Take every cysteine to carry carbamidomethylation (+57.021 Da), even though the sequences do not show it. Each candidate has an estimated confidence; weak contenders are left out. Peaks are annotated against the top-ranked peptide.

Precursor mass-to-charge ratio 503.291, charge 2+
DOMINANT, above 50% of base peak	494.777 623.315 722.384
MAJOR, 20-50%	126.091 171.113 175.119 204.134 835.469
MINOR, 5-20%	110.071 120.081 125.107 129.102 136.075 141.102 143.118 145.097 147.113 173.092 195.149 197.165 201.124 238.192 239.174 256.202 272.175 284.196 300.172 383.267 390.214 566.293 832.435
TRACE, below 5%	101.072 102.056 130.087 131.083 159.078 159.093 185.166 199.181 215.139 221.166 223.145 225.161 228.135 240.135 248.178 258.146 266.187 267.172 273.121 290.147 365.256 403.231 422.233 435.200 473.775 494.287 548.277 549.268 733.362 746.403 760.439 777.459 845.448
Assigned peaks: y1 = 175.119 | y2 = 290.147 | y3 = 403.231 | y4 = 566.293 | y5 = 623.315 | y6 = 722.384 | y7 = 835.469 | b1 = 171.113 | b2 = 284.196 | b3 = 383.267 | y2-NH3 = 273.121 | y4-NH3 = 549.268 | b2-H2O = 266.187 | b2-NH3 = 267.172 | b3-H2O = 365.256 | a1 = 143.118 | a2 = 256.202 | precursor-H2O^2 = 494.287 | precursor-NH3^2 = 494.777 | immonium Y = 136.075
Match: (ac)-KLVGYLDR
Chance of being right: 99%
Chemical formula: C46H76N12O13; Share of listed intensity explained: 57%; Backbone bonds with an ion: 7 of 7; From protein: Prosaposin (PSAP, P07602); Protein's organism: Homo sapiens; Residues whose order the peaks leave open: none

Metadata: The sample analysed here came from Homo sapiens. The proteins were cleaved with trypsin. Fragmentation type: HCD.